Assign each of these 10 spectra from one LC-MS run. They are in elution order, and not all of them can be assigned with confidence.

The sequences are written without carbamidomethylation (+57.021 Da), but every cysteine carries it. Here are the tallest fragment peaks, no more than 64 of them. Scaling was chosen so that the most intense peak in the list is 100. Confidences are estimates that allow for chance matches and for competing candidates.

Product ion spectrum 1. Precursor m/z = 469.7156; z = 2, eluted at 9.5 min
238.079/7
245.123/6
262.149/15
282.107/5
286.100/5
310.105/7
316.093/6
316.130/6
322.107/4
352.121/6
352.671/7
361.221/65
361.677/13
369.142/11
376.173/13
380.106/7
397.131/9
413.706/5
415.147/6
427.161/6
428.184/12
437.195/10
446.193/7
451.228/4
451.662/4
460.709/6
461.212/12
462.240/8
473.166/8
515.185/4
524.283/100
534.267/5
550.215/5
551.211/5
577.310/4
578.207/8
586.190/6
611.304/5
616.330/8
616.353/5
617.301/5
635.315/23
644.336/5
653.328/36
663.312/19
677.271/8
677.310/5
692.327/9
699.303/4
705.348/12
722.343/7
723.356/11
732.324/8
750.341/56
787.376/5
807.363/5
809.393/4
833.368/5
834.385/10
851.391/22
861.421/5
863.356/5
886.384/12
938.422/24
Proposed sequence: SES[Dehydrated]EYVSR, 55%; SESE[Dehydrated]YVSR, 25%
Organism: Flavobacterium johnsoniae
Ions assigned (best match):
y4: 524.283
y3: 361.221
y5: 653.328
p: 938.422
y5-H2O: 635.315
y7: 851.391
y2: 262.149
y6++: 361.677
b4-H2O: 397.131
b5: 578.207
b6: 677.271
y6: 722.343
y6-H2O++: 352.671
y2-NH3: 245.123
b4: 415.147
p-H2O++: 460.709
b3: 286.100
a5: 550.215
y7-H2O: 833.368

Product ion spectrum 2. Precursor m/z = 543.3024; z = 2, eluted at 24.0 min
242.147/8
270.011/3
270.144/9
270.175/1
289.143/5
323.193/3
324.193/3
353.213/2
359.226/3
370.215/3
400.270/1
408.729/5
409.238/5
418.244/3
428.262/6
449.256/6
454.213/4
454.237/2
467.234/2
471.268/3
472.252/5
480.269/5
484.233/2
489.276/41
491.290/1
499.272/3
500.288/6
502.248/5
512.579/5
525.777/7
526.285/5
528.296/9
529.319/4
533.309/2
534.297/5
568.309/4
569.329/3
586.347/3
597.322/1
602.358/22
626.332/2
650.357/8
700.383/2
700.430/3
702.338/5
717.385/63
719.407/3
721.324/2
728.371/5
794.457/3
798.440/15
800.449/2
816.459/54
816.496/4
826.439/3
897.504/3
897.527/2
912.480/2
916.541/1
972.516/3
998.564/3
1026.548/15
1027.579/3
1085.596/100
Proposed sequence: ST[Dehydrated]VVDIAKDR, 40%; S[Dehydrated]TVVDIAKDR, 10%
Ions assigned (best match):
p: 1085.596
y6: 717.385
y7: 816.459
y4: 489.276
y5: 602.358
y7-H2O: 798.440
b3: 270.144
a3: 242.147
b7-H2O: 650.357
y8-H2O++: 449.256
y4-NH3: 472.252
p-H2O++: 534.297
y7++: 408.729
y3: 418.244
y9: 998.564
y4-H2O: 471.268
a6: 569.329
y8-H2O: 897.504
b5: 484.233
b6: 597.322

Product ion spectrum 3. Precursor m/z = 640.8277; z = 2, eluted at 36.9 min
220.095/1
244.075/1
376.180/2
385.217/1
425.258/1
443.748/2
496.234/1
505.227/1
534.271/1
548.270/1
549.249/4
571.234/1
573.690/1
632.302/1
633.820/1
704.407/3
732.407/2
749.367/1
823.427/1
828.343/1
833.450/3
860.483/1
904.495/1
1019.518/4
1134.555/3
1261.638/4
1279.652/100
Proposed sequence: RVEFSITAN[Deamidated]DK, 85%
PTMs: deamidation on N9 | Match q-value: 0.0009
Ions assigned:
b9: 1019.518
y5: 549.249
b7: 833.450
a6: 704.407
b10: 1134.555
b8-H2O++: 443.748
b6: 732.407
b3: 385.217
p-NH3++: 632.302
b8: 904.495
y7: 749.367

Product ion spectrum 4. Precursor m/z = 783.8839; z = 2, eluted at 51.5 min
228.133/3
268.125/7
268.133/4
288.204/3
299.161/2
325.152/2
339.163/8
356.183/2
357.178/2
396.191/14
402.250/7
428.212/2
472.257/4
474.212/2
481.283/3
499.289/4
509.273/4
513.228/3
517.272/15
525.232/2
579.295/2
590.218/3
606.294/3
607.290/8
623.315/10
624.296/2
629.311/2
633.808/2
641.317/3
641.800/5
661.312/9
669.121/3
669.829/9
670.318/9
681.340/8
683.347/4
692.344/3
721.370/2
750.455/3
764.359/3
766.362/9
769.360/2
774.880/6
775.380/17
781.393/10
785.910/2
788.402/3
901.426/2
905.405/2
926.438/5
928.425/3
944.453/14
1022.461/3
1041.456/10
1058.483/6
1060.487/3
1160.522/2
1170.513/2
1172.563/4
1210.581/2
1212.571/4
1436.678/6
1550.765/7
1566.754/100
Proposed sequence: EVGAGLNYTYN[Ammonia-loss]NLR, 25%; EVGAGLN[Ammonia-loss]YTYNNLR, 10%
Ions assigned (best match):
p: 1566.754
p-NH3++: 775.380
b5-H2O: 396.191
b7-H2O: 623.315
y12-NH3++: 661.312
y12++: 669.829
b4-H2O: 339.163
y3: 402.250
p-H2O++: 774.880
y7: 926.438
b6-H2O: 509.273
b3-H2O: 268.133
y8-H2O: 1022.461
y2: 288.204
int. VGA: 228.133
b7: 641.317
y10: 1210.581
b7-NH3: 624.296
b4: 357.178
int. N[Ammonia-loss]NL: 325.152

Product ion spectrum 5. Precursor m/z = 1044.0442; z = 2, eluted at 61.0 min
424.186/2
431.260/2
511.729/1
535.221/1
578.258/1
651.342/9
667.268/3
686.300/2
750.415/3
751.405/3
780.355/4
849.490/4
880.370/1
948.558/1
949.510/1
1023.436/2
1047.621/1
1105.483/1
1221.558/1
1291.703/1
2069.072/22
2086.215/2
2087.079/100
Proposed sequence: QPESQNLNEVVVVGYGVQK, 90%
PTMs: none | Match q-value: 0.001 | Organism: Flavobacterium johnsoniae
Ions assigned:
p: 2087.079
y6: 651.342
b7-NH3: 780.355
y8: 849.490
b6-NH3: 667.268
y7: 750.415
y4: 431.260
b4-H2O: 424.186
b9-NH3: 1023.436
y10: 1047.621
b11-NH3: 1221.558
y9: 948.558

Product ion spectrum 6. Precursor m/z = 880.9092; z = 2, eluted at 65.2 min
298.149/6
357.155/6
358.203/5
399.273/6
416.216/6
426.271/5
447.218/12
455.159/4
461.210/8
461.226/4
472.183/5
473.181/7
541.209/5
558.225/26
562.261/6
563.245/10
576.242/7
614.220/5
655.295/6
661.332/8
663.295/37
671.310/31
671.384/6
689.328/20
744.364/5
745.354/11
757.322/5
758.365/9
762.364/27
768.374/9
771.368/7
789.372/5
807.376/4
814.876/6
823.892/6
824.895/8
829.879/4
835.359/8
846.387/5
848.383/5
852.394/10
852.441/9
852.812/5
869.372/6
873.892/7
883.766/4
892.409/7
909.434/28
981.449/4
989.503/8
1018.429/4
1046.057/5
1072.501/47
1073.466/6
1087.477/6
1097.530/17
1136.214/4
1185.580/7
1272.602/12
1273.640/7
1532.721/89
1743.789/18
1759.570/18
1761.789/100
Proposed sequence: NNPYSIYFVTDQN[Deamidated]GK, 85%; NNPYSIYFVTDQ[Deamidated]NGK, 15%
PTMs: deamidation on N13 | Organism: Flavobacterium johnsoniae
Ions assigned (best match):
y13: 1532.721
y9: 1072.501
y6: 663.295
b6-H2O: 671.310
y8: 909.434
y7: 762.364
b5-H2O: 558.225
b6: 689.328
y11: 1272.602
y4: 447.218
b7: 852.394
y13-NH3++: 758.365
b7-NH3: 835.359
a6: 661.332
int. PYSIYF: 771.368
y8-NH3: 892.409
y10: 1185.580
b5: 576.242
a3: 298.149
y14-H2O++: 814.876
y14++: 823.892
b4-NH3: 472.183
b8-H2O: 981.449

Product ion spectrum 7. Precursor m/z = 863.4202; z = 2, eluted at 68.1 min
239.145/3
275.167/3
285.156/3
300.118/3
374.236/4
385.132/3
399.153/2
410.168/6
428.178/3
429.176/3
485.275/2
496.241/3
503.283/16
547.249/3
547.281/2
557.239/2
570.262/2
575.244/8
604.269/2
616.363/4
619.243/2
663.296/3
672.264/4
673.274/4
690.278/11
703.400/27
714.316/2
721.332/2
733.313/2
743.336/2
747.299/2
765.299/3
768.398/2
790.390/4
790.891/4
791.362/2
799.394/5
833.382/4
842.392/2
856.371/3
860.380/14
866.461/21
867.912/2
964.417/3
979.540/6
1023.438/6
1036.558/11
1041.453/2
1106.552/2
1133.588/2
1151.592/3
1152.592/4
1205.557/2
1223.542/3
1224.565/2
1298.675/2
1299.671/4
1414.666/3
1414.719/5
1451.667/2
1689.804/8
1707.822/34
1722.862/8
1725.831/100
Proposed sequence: GAT[Dehydrated]TDFDGLYSIEVQK, 35%; GATT[Dehydrated]DFDGLYSIEVQK, 35%; GATTD[Dehydrated]FDGLYSIEVQK, 15%
Ions assigned (best match):
p: 1725.831
y6: 703.400
y7: 866.461
y4: 503.283
b9: 860.380
y9: 1036.558
b7: 690.278
b6: 575.244
y8: 979.540
b10: 1023.438
b5-H2O: 410.168
y14++: 799.394
y14-NH3++: 790.891
y5: 616.363
y14-H2O++: 790.390
y3: 374.236
b7-H2O: 672.264
int. T[Dehydrated]TD: 300.118
b5: 428.178
y2: 275.167
a6: 547.249
y10: 1151.592
b12: 1223.542
b12-H2O: 1205.557
b14: 1451.667
y4-H2O: 485.275
y10-H2O: 1133.588
b6-H2O: 557.239
b8: 747.299
y11: 1298.675

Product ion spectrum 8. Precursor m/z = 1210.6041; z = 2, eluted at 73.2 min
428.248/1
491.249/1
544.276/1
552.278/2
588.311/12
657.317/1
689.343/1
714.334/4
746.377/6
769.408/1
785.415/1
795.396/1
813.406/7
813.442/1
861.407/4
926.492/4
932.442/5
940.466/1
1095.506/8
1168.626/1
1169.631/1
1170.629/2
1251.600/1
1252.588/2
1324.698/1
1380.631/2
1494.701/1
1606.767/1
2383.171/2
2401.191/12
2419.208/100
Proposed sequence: ATITVNSVNGGSNNYVIYEFTR via the M+1 peak, 55%
Ions assigned:
y4: 552.278
b10-NH3: 940.466
b8-NH3: 769.408

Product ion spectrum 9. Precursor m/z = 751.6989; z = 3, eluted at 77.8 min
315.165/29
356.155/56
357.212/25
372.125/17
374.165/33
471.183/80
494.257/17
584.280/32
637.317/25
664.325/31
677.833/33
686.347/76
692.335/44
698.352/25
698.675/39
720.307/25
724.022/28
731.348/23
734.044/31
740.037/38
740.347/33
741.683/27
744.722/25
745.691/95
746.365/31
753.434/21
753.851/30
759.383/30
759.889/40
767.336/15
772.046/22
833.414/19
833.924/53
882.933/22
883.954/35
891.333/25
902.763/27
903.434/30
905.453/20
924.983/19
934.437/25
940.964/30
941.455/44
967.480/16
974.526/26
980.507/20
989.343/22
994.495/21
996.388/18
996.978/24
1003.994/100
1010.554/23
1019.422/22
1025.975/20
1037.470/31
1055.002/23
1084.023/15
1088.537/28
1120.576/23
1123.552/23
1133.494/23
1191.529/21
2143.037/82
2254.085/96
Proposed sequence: SGTQDVFFHIFNYLHQN[Deamidated]GK, 65%; SGTQDVFFHIFNYLHQ[Deamidated]NGK, 10%
Ions assigned (best match):
p-H2O+++: 745.691
b5-H2O: 471.183
y11++: 686.347
b4-H2O: 356.155
y12++: 759.889
y11-NH3++: 677.833
b4: 374.165
y5: 584.280
y17++: 1055.002
y14++: 882.933
y13++: 833.414

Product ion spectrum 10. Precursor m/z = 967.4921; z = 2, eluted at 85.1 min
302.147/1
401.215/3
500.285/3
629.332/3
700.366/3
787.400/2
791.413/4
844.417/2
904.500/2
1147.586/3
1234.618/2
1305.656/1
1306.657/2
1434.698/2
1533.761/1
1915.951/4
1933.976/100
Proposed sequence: PGFVVEASGGEIGNNLFAR, 99%
PTMs: none | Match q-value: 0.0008
Ions assigned:
p: 1933.976
y7: 791.413
b7: 700.366
y11: 1147.586
b4: 401.215
b6: 629.332
b5: 500.285
y12: 1234.618
b8: 787.400
y8: 904.500
b9: 844.417
y14: 1434.698
y13 isotope: 1306.657
b3: 302.147
y15: 1533.761
y13: 1305.656

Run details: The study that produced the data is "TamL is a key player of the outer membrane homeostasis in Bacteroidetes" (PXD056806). The sample was obtained from Flavobacterium johnsoniae. The protease here was trypsin. What were the spectra measured on? timsTOF Pro.